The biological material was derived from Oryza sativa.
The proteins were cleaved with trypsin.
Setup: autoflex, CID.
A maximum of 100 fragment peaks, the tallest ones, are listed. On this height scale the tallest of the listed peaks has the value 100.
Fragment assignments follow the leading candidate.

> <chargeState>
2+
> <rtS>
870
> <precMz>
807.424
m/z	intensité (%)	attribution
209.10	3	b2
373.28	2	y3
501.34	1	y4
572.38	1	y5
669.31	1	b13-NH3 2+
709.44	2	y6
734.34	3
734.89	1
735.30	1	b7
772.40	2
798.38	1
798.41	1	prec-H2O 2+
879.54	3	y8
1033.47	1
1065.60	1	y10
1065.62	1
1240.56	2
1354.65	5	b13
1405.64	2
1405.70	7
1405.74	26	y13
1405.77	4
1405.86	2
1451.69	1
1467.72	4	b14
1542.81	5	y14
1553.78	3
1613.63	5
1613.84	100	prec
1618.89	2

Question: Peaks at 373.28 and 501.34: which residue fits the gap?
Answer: Difference 128.06, in line with glutamine (Q) (residue mass 128.06).

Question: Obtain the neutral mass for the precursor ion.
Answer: Subtract 1.00728 from the m/z and multiply the result by 2: 1612.833 Da.

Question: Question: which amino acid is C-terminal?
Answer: Lysine, written K.

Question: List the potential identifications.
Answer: {"AHPNEADGLHAQLLK": "very strong, 99%"}

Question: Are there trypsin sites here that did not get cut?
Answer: Missed sites: 0.

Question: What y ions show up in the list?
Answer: y3, y4, y5, y6, y8, y10, y13 and y14.

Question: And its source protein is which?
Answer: Os01g0178000 protein (P0509B06.2-1, A2ZPW5), residues 246 to 260 (other genes whose proteins hold it: 1).